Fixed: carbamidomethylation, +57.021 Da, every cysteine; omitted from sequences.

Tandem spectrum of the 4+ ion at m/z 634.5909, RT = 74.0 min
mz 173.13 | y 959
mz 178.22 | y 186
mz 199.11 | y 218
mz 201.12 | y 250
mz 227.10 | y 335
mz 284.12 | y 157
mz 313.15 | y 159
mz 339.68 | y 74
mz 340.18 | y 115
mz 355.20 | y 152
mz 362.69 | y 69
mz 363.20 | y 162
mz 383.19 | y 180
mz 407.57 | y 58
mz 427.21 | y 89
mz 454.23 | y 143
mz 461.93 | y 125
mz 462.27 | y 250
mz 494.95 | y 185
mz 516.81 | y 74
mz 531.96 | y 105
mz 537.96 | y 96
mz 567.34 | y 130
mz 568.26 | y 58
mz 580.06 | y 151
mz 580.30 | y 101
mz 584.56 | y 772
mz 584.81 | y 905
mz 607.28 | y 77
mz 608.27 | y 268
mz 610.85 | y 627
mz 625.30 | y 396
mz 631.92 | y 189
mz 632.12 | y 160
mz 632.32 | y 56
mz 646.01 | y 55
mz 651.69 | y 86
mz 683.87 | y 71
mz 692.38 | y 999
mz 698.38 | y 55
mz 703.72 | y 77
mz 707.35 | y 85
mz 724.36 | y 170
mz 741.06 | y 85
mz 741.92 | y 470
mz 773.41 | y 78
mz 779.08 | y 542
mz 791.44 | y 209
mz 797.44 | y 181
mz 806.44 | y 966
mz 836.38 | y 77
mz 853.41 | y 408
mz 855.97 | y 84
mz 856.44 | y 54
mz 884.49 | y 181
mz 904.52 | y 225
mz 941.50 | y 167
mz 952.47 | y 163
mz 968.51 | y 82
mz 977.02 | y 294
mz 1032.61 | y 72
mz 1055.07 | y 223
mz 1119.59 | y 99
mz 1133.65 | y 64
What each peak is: y3 +TSR at 363.20, y4 +V at 462.27, y7 +NSK at 791.44, y8 +I at 904.52, y9 +K at 1032.61, y9(2+) at 516.81, y10(2+) +T at 567.34, y11(2+) +S at 610.85, y11(3+) at 407.57, y12(2+) +Y at 692.38, y12(3+) at 461.93, y13(2+) +V at 741.92, y13(3+) at 494.95, y14(2+) +E at 806.44, y14(3+) at 537.96, y15(2+) +V at 855.97, y16(2+) +G at 884.49, y17(2+) +N at 941.50, y18(2+) +A at 977.02, y18(3+) at 651.69, y20(2+) +GV at 1055.07, y20(3+) at 703.72, y21(2+) +E at 1119.59, y22(3+) +P at 779.08, y22(4+) at 584.56, b2 +SL at 201.12, y12-NH3(2+) at 683.87, y14-H2O(2+) at 797.44, y18-NH3(2+) at 968.51, a2 at 173.13, internal-PE-CO at 199.11, internal-PE at 227.10, internal-PEG at 284.12, internal-PEGV at 383.19, internal-PEGVA at 454.23, y22(4+) isotope at 584.81
Rank 1: SLPEGVANGVEVYSTKINSKVTSR
Confidence: 99%
Runners-up: none close
Mods: none; Molecular formula: C109H183N31O38; Calculated monoisotopic mass: 2534.3340 Da; Intensity explained: 74%; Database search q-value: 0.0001; Organism: Macaca mulatta

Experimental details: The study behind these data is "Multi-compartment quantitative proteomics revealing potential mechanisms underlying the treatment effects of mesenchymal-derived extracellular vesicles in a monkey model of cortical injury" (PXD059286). Biological source: Macaca mulatta. Recorded for this sample: material: depleted plasma; health: cortical injury of primary motor cortex; time: 14 days after injury (before second infusion). Digest: trypsin. How were the spectra acquired? On Orbitrap Fusion Lumos, using HCD.